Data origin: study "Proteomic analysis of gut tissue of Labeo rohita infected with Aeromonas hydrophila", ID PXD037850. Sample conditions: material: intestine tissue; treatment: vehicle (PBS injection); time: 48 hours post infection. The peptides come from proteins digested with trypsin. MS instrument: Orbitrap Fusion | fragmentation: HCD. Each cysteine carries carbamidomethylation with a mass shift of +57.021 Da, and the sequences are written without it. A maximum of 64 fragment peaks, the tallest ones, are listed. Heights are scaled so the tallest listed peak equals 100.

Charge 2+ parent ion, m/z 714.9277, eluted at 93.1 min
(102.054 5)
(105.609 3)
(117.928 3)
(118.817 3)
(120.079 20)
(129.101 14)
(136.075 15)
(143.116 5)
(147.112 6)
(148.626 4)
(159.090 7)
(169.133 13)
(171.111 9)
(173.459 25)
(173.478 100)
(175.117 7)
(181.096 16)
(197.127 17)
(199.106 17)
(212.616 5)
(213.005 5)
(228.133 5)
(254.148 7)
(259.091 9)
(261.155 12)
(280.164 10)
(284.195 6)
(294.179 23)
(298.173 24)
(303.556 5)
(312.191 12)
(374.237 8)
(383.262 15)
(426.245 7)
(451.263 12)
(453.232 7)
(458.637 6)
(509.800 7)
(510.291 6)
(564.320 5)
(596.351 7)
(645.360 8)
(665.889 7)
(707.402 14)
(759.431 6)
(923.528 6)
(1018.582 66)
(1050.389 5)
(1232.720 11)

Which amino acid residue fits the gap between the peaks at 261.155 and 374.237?
Subtraction gives 113.082, which matches the residue mass of leucine or isoleucine (L/I) (113.084).

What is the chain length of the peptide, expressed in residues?
The peptide is 14 residues long.

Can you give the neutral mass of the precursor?
The value is 1427.841 Da, the product of (m/z − 1.00728) and 2.

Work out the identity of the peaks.
1018.582 y10
298.173 b3
294.179 internal PTL-H2O
120.079 imm. F
197.127 b2
129.101 y1-H2O
707.402 y7
169.133 a2
312.191 internal PTL
261.155 y3
1232.720 y12
280.164 b3-H2O
374.237 y4
509.800 y10^2
147.112 y1
510.291 internal PTLPT
228.133 internal LGG

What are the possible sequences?
VPTLPTISFVLGGK
Confidence in the match: high

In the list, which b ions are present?
b2 and b3.

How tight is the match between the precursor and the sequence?
Expected m/z 714.9267; deviation +1.4 ppm.

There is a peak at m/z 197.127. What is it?
m/z 197.127 is labelled b2, which refers to the first 2 residues (VP), charge 1+.

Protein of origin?
Cathepsin D (ROHU_026445, A0A498LV43), residues 318 to 331.